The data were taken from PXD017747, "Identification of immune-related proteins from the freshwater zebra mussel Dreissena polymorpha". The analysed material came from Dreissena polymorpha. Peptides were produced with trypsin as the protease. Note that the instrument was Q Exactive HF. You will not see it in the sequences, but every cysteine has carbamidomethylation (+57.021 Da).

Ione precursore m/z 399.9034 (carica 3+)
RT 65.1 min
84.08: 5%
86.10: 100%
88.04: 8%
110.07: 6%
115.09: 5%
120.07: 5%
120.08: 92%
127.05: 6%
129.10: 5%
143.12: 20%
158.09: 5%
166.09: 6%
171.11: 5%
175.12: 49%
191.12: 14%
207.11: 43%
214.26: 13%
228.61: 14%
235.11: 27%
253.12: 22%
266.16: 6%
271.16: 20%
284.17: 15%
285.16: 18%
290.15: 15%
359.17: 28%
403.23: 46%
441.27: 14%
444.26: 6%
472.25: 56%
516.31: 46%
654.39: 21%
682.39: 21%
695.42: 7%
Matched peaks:
m/z 86.10: Imm-L/I
m/z 472.25: b4
m/z 175.12: y1
m/z 516.31: y4
m/z 403.23: y3
m/z 359.17: b3
m/z 682.39: b6
m/z 654.39: a6
m/z 285.16: b5^2+
m/z 290.15: y2
m/z 88.04: a1
m/z 444.26: a4
m/z 158.09: y1-NH3
Likeliest peptide: DSRLPLLLDR (99%)
Modified residues: none | Chemical formula: C52H92N16O16 | Theoretical neutral mass: 1196.6877 Da | Precursor error: +0.5 ppm | Neutral mass: 1196.688 Da